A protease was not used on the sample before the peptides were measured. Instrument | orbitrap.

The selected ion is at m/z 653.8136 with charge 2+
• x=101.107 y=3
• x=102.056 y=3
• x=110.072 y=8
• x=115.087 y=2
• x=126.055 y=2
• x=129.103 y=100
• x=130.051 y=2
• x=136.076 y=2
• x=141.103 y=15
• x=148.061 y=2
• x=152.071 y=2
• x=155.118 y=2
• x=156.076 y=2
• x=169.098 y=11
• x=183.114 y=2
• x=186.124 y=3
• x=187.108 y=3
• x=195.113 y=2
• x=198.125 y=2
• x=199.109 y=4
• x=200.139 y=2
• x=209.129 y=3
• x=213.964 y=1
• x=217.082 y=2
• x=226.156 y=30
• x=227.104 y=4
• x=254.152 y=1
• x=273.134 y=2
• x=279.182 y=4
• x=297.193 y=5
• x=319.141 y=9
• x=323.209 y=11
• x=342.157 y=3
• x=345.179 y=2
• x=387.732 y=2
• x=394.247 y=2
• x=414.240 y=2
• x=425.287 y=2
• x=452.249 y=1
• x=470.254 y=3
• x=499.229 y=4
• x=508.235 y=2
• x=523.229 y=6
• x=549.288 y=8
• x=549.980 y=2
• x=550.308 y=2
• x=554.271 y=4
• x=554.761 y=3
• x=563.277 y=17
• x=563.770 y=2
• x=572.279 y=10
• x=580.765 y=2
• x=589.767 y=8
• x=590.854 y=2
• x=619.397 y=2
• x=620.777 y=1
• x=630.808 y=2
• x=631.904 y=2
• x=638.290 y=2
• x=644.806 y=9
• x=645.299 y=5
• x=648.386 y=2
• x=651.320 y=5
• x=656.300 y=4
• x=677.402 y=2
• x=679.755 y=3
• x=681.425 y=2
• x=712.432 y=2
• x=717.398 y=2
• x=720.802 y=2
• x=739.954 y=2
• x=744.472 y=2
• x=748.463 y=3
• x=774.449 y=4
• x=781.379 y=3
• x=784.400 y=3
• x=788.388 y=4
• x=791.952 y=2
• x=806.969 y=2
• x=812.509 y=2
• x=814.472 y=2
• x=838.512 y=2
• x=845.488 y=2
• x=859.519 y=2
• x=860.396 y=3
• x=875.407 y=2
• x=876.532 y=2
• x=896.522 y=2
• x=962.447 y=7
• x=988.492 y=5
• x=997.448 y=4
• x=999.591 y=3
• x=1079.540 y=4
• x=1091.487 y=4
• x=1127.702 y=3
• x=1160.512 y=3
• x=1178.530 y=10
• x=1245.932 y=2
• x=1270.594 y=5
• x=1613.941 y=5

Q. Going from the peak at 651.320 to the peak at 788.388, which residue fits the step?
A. Observed difference: 137.068. Matching residue: histidine (H). Residue mass: 137.059.

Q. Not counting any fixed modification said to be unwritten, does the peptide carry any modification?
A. No, nothing to report.

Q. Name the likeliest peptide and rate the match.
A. KSESSHKGFHY
Probability correct: 99%

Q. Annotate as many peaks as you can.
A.
  101.107 a1
  102.056 Imm-E
  110.072 Imm-H
  136.076 Imm-Y
  198.125 b2-H2O
  199.109 b2-NH3
  319.141 y2
  342.157 internal GFH
  345.179 b3
  470.254 internal HKGF
  523.229 y4
  554.271 b10-H2O²⁺
  554.761 b10-NH3²⁺
  563.277 b10²⁺
  580.765 y10-H2O²⁺
  589.767 y10²⁺
  638.290 b6-H2O
  644.806 precursor-H2O²⁺
  645.299 precursor-NH3²⁺
  651.320 y5
  656.300 b6
  784.400 b7
  788.388 y6
  875.407 y7
  962.447 y8
  988.492 b9
  1091.487 y9
  1160.512 y10-H2O
  1178.530 y10